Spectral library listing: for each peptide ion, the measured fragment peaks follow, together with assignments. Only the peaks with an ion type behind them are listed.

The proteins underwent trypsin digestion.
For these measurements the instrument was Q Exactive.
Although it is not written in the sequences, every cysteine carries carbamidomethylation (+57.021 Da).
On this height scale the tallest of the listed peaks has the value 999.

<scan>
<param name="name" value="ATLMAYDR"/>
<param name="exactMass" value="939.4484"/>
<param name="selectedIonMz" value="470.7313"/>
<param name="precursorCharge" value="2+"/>
<peaks>
<Peak mz="74.061" intensity="64" annotation="immonium T"/>
<Peak mz="86.097" intensity="999" annotation="immonium L/I"/>
<Peak mz="88.040" intensity="52" annotation="immonium D"/>
<Peak mz="104.053" intensity="54" annotation="immonium M"/>
<Peak mz="136.075" intensity="101" annotation="immonium Y"/>
<Peak mz="145.097" intensity="165" annotation="a2"/>
<Peak mz="155.081" intensity="58" annotation="b2-H2O"/>
<Peak mz="158.092" intensity="18" annotation="y1-NH3"/>
<Peak mz="173.092" intensity="203" annotation="b2"/>
<Peak mz="175.119" intensity="196" annotation="y1"/>
<Peak mz="187.144" intensity="79" annotation="internal-TL-CO"/>
<Peak mz="197.129" intensity="15" annotation="internal-TL-H2O"/>
<Peak mz="215.139" intensity="48" annotation="internal-TL"/>
<Peak mz="217.137" intensity="111" annotation="internal-LM-CO"/>
<Peak mz="245.131" intensity="25" annotation="internal-LM"/>
<Peak mz="268.166" intensity="172" annotation="b3-H2O"/>
<Peak mz="273.121" intensity="17" annotation="y2-NH3"/>
<Peak mz="286.176" intensity="49" annotation="b3"/>
<Peak mz="453.208" intensity="76" annotation="y3"/>
<Peak mz="524.246" intensity="316" annotation="y4"/>
<Peak mz="655.286" intensity="351" annotation="y5"/>
<Peak mz="768.372" intensity="177" annotation="y6"/>
</peaks>
</scan>
Probability: 99%

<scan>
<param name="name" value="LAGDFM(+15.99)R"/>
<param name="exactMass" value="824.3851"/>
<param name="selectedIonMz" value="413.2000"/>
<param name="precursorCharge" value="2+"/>
<peaks>
<Peak mz="157.134" intensity="582" annotation="a2"/>
<Peak mz="158.093" intensity="51" annotation="y1-NH3"/>
<Peak mz="175.120" intensity="667" annotation="y1"/>
<Peak mz="185.128" intensity="245" annotation="b2"/>
<Peak mz="322.152" intensity="125" annotation="y2"/>
<Peak mz="405.225" intensity="341" annotation="y3-CH4SO"/>
<Peak mz="469.225" intensity="142" annotation="y3"/>
<Peak mz="577.274" intensity="999" annotation="y5-CH4SO"/>
<Peak mz="641.274" intensity="545" annotation="y5"/>
<Peak mz="648.310" intensity="668" annotation="y6-CH4SO"/>
<Peak mz="712.306" intensity="412" annotation="y6"/>
</peaks>
</scan>
Probability: 99%